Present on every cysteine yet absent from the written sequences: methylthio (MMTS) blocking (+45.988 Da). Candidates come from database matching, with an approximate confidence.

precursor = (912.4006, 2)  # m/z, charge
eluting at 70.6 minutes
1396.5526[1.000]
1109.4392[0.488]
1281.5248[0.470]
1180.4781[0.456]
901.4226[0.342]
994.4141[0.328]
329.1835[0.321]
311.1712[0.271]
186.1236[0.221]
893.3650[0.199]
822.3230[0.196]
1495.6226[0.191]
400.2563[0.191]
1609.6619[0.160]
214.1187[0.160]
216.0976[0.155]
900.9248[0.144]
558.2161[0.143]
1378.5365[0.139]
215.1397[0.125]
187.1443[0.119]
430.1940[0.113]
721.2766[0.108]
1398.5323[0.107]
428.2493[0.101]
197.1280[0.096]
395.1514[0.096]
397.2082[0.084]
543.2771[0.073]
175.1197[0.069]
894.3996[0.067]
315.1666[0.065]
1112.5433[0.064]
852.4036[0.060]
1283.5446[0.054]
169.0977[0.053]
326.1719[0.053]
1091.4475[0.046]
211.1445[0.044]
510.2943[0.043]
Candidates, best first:
- ITNVDTADTATYYCAR (99%)
Monoisotopic mass: 1822.7866 Da | Measured neutral mass: 1822.787 Da | Residues the ladder does not order: I1-T2, C14-A15
Fragment assignments: y1 +R (175.1197) | y3 +CA (395.1514) | y4 +Y (558.2161) | y5 +Y (721.2766) | y6 +T (822.3230) | y7 +A (893.3650) | y8 +T (994.4141) | y9 +D (1109.4392) | y10 +A (1180.4781) | y11 +T (1281.5248) | y12 +D (1396.5526) | y13 +V (1495.6226) | y14 +N (1609.6619) | b2 +IT (215.1397) | b3 +N (329.1835) | b4 +V (428.2493) | b5 +D (543.2771) | y12-H2O (1378.5365) | b2-H2O (197.1280) | b3-H2O (311.1712) | a2 (187.1443) | a4 (400.2563) | int NV-CO (186.1236) | int NV (214.1187) | int TN (216.0976) | int TNV (315.1666) | int TNVD (430.1940)

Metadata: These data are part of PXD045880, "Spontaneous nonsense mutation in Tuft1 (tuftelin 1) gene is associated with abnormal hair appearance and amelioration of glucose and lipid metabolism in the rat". Sample: Rattus norvegicus. Recorded for this sample: strain: BXH6 recombinant inbred; material: liver; genotype: Tuft1 nonsense mutant. Cleavage enzyme: trypsin. The instrument was Orbitrap Exploris 480, and the fragmentation method was HCD.